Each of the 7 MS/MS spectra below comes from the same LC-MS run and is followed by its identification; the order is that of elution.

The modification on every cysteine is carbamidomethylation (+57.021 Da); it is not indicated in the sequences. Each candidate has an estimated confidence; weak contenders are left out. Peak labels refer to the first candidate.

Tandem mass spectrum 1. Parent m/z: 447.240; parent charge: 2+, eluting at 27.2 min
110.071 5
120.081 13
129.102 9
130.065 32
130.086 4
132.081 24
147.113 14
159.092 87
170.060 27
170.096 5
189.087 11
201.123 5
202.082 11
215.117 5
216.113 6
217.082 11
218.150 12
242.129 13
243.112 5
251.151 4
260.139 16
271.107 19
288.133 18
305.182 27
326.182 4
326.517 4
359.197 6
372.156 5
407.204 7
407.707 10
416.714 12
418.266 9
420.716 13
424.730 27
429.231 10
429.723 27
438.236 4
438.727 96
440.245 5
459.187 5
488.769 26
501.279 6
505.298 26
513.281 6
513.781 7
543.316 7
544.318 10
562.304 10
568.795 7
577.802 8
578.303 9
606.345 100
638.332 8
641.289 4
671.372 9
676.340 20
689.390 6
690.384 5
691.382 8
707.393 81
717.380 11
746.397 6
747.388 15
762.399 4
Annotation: 147.113 y1 +K | 218.150 y2 +A | 305.182 y3 +S | 418.266 y4 +L | 505.298 y5 +S | 606.345 y6 +T | 707.393 y7 +T | 288.133 b2 +WT | 129.102 y1-H2O | 130.086 y1-NH3 | 201.123 y2-NH3 | 260.139 a2 | 438.236 precursor-H2O++ | 438.727 precursor-NH3++ | 189.087 internal-TS | 159.092 Imm-W
Suggested sequence: WTTSLSAK
Confidence: 0.99
Formula: C40H64N10O13
Observed mass: 892.465 Da

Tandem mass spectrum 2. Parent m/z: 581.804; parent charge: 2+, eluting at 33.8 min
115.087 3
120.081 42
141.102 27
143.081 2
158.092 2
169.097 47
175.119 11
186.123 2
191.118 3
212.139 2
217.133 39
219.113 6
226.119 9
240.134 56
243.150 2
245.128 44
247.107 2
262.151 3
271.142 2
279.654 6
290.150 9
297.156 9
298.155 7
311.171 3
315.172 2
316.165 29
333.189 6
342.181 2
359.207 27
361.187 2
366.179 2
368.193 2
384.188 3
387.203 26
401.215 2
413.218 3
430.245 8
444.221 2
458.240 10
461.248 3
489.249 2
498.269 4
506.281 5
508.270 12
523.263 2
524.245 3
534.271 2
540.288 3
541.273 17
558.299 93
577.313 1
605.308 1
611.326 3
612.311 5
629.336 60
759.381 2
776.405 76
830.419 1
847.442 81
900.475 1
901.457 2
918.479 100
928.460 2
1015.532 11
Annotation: 175.119 y1 +R | 262.151 y2 +S | 333.189 y3 +A | 461.248 y4 +Q | 558.299 y5 +P | 279.654 y5++ | 629.336 y6 +A | 315.172 y6++ | 776.405 y7 +F | 847.442 y8 +A | 918.479 y9 +A | 1015.532 y10 +P | 508.270 y10++ | 245.128 b2 +FP | 316.165 b3 +A | 387.203 b4 +A | 534.271 b5 +F | 605.308 b6 +A | 830.419 b8 +PQ | 901.457 b9 +A | 158.092 y1-NH3 | 444.221 y4-NH3 | 540.288 y5-H2O | 541.273 y5-NH3 | 271.142 y5-NH3++ | 611.326 y6-H2O | 612.311 y6-NH3 | 759.381 y7-NH3 | 900.475 y9-H2O | 298.155 b3-H2O | 217.133 a2 | 359.207 a4 | 577.313 a6 | 115.087 internal-AA-CO | 141.102 internal-PA-CO | 143.081 internal-AA | 169.097 internal-PA | 191.118 internal-AF-CO | 219.113 internal-AF | 226.119 internal-PQ | 240.134 internal-PAA | 290.150 internal-AAF | 297.156 internal-APQ | 361.187 internal-AAFA | 368.193 internal-APQA | 384.188 internal-PQAS | 458.240 internal-PAAFA | 120.081 Imm-F
Suggested sequence: FPAAFAPQASR
Confidence: 0.99
Formula: C54H79N15O14
Observed mass: 1161.593 Da

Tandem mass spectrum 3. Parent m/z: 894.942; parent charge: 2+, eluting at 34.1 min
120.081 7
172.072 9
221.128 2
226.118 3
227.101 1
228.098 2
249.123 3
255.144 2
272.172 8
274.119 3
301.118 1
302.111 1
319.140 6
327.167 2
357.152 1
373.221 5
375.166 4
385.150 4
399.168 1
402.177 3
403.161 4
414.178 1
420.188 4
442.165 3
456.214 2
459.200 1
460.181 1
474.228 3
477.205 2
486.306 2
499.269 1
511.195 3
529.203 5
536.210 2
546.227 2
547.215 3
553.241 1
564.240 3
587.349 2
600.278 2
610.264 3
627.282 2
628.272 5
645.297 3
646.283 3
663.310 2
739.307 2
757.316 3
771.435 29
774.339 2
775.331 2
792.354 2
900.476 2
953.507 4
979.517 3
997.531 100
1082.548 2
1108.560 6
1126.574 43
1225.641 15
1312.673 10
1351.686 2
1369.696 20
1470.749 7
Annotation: 272.172 y2 +PR | 373.221 y3 +T | 486.306 y4 +L | 587.349 y5 +T | 771.435 y7 +PS | 900.476 y8 +E | 997.531 y9 +P | 499.269 y9++ | 1126.574 y10 +E | 1225.641 y11 +V | 1312.673 y12 +S | 1369.696 y13 +G | 1470.749 y14 +T | 172.072 b2 +GN | 319.140 b3 +F | 420.188 b4 +T | 477.205 b5 +G | 564.240 b6 +S | 663.310 b7 +V | 792.354 b8 +E | 255.144 y2-NH3 | 979.517 y9-H2O | 1108.560 y10-H2O | 1351.686 y13-H2O | 302.111 b3-NH3 | 402.177 b4-H2O | 403.161 b4-NH3 | 459.200 b5-H2O | 460.181 b5-NH3 | 546.227 b6-H2O | 547.215 b6-NH3 | 645.297 b7-H2O | 646.283 b7-NH3 | 774.339 b8-H2O | 775.331 b8-NH3 | 221.128 internal-FT-CO | 227.101 internal-EP | 249.123 internal-FT | 120.081 Imm-F
Suggested sequence: GNFTGSVEPEPSTLTPR
Confidence: 0.99
Formula: C77H121N21O28
Observed mass: 1787.869 Da

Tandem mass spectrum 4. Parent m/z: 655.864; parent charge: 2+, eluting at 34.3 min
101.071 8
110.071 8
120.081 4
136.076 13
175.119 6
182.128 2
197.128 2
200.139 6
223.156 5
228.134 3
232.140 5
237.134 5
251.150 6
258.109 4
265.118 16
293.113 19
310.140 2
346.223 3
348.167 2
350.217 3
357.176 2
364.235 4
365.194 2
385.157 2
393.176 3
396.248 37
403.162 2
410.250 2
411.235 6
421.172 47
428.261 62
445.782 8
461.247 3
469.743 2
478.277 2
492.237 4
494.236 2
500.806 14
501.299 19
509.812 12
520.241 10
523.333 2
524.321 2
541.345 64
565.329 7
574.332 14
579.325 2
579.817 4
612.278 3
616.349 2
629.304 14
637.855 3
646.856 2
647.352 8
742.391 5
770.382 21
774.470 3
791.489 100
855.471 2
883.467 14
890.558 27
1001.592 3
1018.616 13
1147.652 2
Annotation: 175.119 y1 +R | 232.140 y2 +G | 428.261 y4 +PV | 541.345 y5 +L | 791.489 y7 +HI | 396.248 y7++ | 890.558 y8 +V | 445.782 y8++ | 1018.616 y9 +Q | 509.812 y9++ | 1147.652 y10 +E | 574.332 y10++ | 293.113 b2 +YE | 421.172 b3 +Q | 520.241 b4 +V | 770.382 b6 +HI | 883.467 b7 +L | 410.250 y4-H2O | 411.235 y4-NH3 | 524.321 y5-NH3 | 1001.592 y9-NH3 | 501.299 y9-NH3++ | 565.329 y10-H2O++ | 403.162 b3-H2O | 265.118 a2 | 393.176 a3 | 742.391 a6 | 855.471 a7 | 646.856 precursor-H2O++ | 647.352 precursor-NH3++ | 197.128 internal-PV | 200.139 internal-QV-CO | 223.156 internal-HI-CO | 228.134 internal-QV | 237.134 internal-VH | 251.150 internal-HI | 258.109 internal-EQ | 350.217 internal-VHI | 357.176 internal-EQV | 364.235 internal-HIL | 365.194 internal-QVH | 478.277 internal-QVHI | 494.236 internal-EQVH | 101.071 Imm-Q | 110.071 Imm-H | 136.076 Imm-Y
Suggested sequence: YEQVHILPVGR
Confidence: 0.99
Formula: C60H95N17O16
Observed mass: 1309.713 Da

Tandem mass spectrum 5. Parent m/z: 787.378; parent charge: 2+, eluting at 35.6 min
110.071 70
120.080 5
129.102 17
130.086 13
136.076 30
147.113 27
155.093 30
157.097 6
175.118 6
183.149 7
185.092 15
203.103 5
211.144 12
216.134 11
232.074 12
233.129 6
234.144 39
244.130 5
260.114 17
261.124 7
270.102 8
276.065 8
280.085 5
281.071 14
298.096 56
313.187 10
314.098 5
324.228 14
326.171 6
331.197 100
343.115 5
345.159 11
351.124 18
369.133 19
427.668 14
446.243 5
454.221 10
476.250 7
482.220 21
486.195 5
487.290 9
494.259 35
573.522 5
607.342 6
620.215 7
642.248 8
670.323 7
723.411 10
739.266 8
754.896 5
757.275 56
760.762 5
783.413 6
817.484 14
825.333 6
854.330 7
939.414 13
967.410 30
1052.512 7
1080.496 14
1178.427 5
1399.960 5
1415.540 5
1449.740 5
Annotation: 147.113 y1 +K | 234.144 y2 +S | 331.197 y3 +P | 494.259 y4 +Y | 607.342 y5 +L | 817.484 y7 +PL | 298.096 b2 +HC | 369.133 b3 +A | 482.220 b4 +I | 642.248 b5 +C | 757.275 b6 +D | 854.330 b7 +P | 427.668 b7++ | 967.410 b8 +L | 1080.496 b9 +L | 129.102 y1-H2O | 130.086 y1-NH3 | 216.134 y2-H2O | 313.187 y3-H2O | 476.250 y4-H2O | 280.085 b2-H2O | 351.124 b3-H2O | 739.266 b6-H2O | 270.102 a2 | 454.221 a4 | 939.414 a8 | 157.097 internal-PS-CO | 183.149 internal-PL-CO | 185.092 internal-PS | 211.144 internal-PL | 232.074 internal-CA | 233.129 internal-YP-CO | 261.124 internal-YP | 276.065 internal-CD | 324.228 internal-PLL | 326.171 internal-DPL | 345.159 internal-CAI | 487.290 internal-PLLY | 110.071 Imm-H | 136.076 Imm-Y
Suggested sequence: HCAICDPLLYPSK
Confidence: 0.99
Formula: C69H108N18O20S2
Observed mass: 1572.741 Da

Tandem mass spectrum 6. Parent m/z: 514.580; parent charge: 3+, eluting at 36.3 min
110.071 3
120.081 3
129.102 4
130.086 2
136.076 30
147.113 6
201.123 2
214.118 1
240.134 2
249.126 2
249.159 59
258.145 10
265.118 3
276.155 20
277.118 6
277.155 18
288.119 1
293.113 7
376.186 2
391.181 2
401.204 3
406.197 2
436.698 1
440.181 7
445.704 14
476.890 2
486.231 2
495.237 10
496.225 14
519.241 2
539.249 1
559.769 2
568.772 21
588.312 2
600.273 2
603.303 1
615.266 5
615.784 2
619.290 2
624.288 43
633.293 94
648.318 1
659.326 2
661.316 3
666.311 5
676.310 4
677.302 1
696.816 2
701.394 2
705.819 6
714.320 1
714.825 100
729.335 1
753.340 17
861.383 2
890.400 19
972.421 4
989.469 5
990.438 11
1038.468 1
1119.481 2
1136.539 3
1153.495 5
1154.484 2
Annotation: 147.113 y1 +K | 276.155 y2 +E | 391.181 y3 +D | 519.241 y4 +Q | 666.311 y5 +F | 753.340 y6 +S | 890.400 y7 +H | 445.704 y7++ | 989.469 y8 +V | 495.237 y8++ | 1136.539 y9 +F | 568.772 y9++ | 633.293 y10++ +E | 714.825 y11++ +Y | 277.155 b2 +LY | 406.197 b3 +E | 129.102 y1-H2O | 130.086 y1-NH3 | 258.145 y2-H2O | 436.698 y7-H2O++ | 486.231 y8-H2O++ | 559.769 y9-H2O++ | 624.288 y10-H2O++ | 705.819 y11-H2O++ | 249.159 a2 | 249.126 internal-EF-CO | 265.118 internal-YE-CO | 277.118 internal-EF | 293.113 internal-YE | 376.186 internal-EFV | 440.181 internal-YEF | 539.249 internal-YEFV | 110.071 Imm-H | 120.081 Imm-F | 136.076 Imm-Y
Suggested sequence: LYEFVHSFQDEK
Confidence: 0.99
Formula: C72H100N16O22
Observed mass: 1540.718 Da

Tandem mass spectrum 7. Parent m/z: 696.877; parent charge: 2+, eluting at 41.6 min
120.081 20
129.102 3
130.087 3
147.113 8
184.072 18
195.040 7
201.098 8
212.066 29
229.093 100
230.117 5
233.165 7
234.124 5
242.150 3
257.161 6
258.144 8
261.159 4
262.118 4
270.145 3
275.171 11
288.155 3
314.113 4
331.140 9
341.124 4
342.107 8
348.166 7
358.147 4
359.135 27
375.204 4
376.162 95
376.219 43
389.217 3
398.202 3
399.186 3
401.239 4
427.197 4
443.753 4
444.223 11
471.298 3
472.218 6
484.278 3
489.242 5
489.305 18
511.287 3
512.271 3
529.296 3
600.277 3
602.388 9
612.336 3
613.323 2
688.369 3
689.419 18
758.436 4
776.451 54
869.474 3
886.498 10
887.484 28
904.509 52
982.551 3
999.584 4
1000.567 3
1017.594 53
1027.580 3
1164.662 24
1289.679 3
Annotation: 147.113 y1 +K | 275.171 y2 +Q | 376.219 y3 +T | 489.305 y4 +L | 602.388 y5 +L | 689.419 y6 +S | 776.451 y7 +S | 904.509 y8 +Q | 1017.594 y9 +L | 1164.662 y10 +F | 229.093 b2 +NN | 376.162 b3 +F | 489.242 b4 +L | 129.102 y1-H2O | 130.087 y1-NH3 | 257.161 y2-H2O | 258.144 y2-NH3 | 758.436 y7-H2O | 886.498 y8-H2O | 887.484 y8-NH3 | 443.753 y8-H2O++ | 999.584 y9-H2O | 1000.567 y9-NH3 | 212.066 b2-NH3 | 358.147 b3-H2O | 359.135 b3-NH3 | 472.218 b4-NH3 | 600.277 b5-NH3 | 201.098 a2 | 348.166 a3 | 688.369 precursor-NH3++ | 233.165 internal-FL-CO | 234.124 internal-NF-CO | 242.150 internal-LQ | 261.159 internal-FL | 262.118 internal-NF | 270.145 internal-SSL-H2O | 288.155 internal-SSL | 375.204 internal-NFL | 389.217 internal-FLQ | 401.239 internal-SSLL | 120.081 Imm-F
Suggested sequence: NNFLQSSLLTQK
Confidence: 0.99
Formula: C61H101N17O20
Observed mass: 1391.739 Da

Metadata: The sample: run type: standard. For these spectra the fragmentation method was HCD. No biological sample was used; the peptides were synthesised.